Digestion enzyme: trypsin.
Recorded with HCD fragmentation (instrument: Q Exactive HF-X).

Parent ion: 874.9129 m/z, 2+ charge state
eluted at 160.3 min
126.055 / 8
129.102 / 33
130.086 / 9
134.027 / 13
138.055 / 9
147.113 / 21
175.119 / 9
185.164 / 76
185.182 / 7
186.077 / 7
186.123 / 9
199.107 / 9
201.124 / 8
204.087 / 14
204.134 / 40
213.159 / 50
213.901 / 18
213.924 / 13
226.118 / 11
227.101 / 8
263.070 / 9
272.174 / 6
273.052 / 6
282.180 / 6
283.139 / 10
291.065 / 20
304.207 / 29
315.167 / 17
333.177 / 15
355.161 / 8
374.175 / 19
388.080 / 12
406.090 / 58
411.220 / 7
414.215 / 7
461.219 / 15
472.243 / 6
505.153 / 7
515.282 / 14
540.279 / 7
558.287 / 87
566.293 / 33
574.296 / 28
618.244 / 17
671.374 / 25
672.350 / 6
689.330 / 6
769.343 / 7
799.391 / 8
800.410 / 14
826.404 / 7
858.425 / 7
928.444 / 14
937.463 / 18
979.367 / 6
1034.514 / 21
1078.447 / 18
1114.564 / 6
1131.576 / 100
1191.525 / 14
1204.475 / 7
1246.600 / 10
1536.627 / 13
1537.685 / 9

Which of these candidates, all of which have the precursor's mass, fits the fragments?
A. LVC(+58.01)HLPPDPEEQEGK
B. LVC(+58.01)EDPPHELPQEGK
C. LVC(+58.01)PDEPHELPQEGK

B. How many b and y ions match? 5 for A, 16 for B and 12 for C.

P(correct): 0.99
Identified fragments:
y1-H2O: 129.10
y1-NH3: 130.09
y1: 147.11
a2: 185.16
y2-H2O: 186.12
y2: 204.13
b2: 213.16
int. PQ: 226.12
int. C(+58.01)E-CO: 263.07
int. C(+58.01)E-H2O: 273.05
int. C(+58.01)E: 291.07
y3-H2O: 315.17
y3: 333.18
int. PQE: 355.16
b3: 374.18
int. C(+58.01)ED-H2O: 388.08
int. C(+58.01)ED: 406.09
y5-H2O: 540.28
y5: 558.29
y10++: 566.29
int. PPHEL: 574.30
b5: 618.24
y6: 671.37
y7: 800.41
y8: 937.46
y9: 1034.51
b9: 1078.45
y10-NH3: 1114.56
y10: 1131.58
b10: 1191.53
y11: 1246.60